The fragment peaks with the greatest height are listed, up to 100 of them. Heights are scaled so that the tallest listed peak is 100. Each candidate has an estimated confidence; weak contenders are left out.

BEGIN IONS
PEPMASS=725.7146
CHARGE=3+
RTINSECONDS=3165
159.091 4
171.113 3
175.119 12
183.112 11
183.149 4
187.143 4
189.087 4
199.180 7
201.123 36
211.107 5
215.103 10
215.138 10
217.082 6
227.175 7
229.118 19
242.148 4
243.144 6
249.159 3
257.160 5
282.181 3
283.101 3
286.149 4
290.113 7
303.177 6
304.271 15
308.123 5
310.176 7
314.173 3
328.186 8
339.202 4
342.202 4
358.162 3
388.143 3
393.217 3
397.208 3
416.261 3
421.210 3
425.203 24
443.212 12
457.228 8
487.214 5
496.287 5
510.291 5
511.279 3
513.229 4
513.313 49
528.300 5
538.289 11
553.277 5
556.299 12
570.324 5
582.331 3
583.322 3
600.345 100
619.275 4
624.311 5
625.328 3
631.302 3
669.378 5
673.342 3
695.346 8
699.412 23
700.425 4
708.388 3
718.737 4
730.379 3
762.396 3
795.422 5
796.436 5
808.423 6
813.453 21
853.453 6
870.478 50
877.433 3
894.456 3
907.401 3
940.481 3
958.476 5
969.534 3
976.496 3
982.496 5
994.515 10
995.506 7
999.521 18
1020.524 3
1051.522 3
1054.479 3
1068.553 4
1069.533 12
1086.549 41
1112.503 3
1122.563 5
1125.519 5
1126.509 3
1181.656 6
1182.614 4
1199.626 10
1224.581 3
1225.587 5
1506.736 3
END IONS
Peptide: EVVDILGSYLSEGNVSPLQR - 99%
PTMs: none; Mass error: +0.0 ppm; Intensity explained: 73%; Bond coverage: 16 of 19; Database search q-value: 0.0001; Protein: Peptidase M16 inactive domain-containing protein (TGGT1_214490, S7W5N7); Position in protein: 394-413
Annotated peaks:
175.119  y1
303.177  y2
416.261  y3
513.313  y4
257.160  y4(2+)
600.345  y5
699.412  y6
813.453  y7
870.478  y8
999.521  y9
1086.549  y10
1199.626  y11
1506.736  y14
229.118  b2
328.186  b3
443.212  b4
556.299  b5
669.378  b6
976.496  b9
286.149  y2-NH3
496.287  y4-NH3
582.331  y5-H2O
583.322  y5-NH3
796.436  y7-NH3
853.453  y8-NH3
982.496  y9-NH3
1068.553  y10-H2O
1069.533  y10-NH3
1182.614  y11-NH3
673.342  y12-NH3(2+)
211.107  b2-H2O
310.176  b3-H2O
425.203  b4-H2O
538.289  b5-H2O
708.388  b7-H2O
795.422  b8-H2O
958.476  b9-H2O
201.123  a2
528.300  a5
171.113  LG internal
189.087  SE-CO internal
199.180  IL-CO internal
215.103  VD internal
217.082  SE internal
227.175  IL internal
242.148  LQ internal
290.113  GSY-H2O internal
308.123  GSY internal
339.202  PLQ internal
342.202  DIL internal
388.143  SEGN internal
421.210  LGSY internal
Likely co-fragmented peptide: TLIQWLAASYAGR/2 at m/z 725.40, with b2 215.138, y6 624.311, y7 695.346, y9 994.515, y10 1122.563

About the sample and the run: Sample origin: Toxoplasma gondii GT1. Conditions of this sample: material: tachyzoites. Digested with trypsin. For these measurements the instrument was Q Exactive.